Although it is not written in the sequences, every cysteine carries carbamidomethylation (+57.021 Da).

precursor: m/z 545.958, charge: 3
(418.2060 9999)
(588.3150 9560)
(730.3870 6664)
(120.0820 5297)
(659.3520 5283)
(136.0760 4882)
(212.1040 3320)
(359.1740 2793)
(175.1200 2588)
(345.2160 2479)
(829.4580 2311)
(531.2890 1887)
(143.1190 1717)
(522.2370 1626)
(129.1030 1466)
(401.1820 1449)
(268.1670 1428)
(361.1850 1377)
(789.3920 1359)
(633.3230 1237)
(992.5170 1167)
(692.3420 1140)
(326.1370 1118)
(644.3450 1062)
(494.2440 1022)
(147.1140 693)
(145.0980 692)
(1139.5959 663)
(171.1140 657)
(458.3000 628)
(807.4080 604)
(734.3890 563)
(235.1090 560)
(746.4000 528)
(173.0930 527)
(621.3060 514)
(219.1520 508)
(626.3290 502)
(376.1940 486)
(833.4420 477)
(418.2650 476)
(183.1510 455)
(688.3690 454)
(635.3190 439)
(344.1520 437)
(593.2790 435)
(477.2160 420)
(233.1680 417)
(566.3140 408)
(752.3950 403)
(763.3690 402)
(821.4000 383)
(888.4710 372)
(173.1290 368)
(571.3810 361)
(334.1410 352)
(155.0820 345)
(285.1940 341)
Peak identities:
m/z 175.1200: y1
m/z 361.1850: y3
m/z 418.2060: y4
m/z 531.2890: y5
m/z 588.3150: y6
m/z 659.3520: y7
m/z 730.3870: y8
m/z 829.4580: y9
m/z 992.5170: y10
m/z 1139.5959: y11
m/z 173.0930: b2
m/z 644.3450: b6
m/z 807.4080: b7
m/z 401.1820: y4-NH3
m/z 155.0820: b2-H2O
m/z 268.1670: b3-H2O
m/z 626.3290: b6-H2O
m/z 789.3920: b7-H2O
m/z 888.4710: b8-H2O
m/z 145.0980: a2
m/z 143.1190: internal VA-CO
m/z 171.1140: internal VA
m/z 212.1040: internal PN
m/z 359.1740: internal PNF
m/z 522.2370: internal PNFY
m/z 621.3060: internal PNFYV
m/z 692.3420: internal PNFYVA
m/z 120.0820: imm(F)
m/z 136.0760: imm(Y)
Putative peptide: ATLPNFYVAAGIGGER (99%)
Elemental formula: C74H114N20O22; Calculated mass: 1634.8417 Da; Share of listed intensity explained: 80%; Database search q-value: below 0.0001

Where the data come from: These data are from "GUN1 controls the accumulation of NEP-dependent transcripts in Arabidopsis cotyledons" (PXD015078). The sample was taken from Arabidopsis thaliana. Experimental condition: strain: Col-0; genotype: wild type; material: seedlings (cotyledons); treatment: lincomycin; time: 6 days after sowing; extract: soluble protein fraction. The sample was digested using trypsin. Measured on Q Exactive.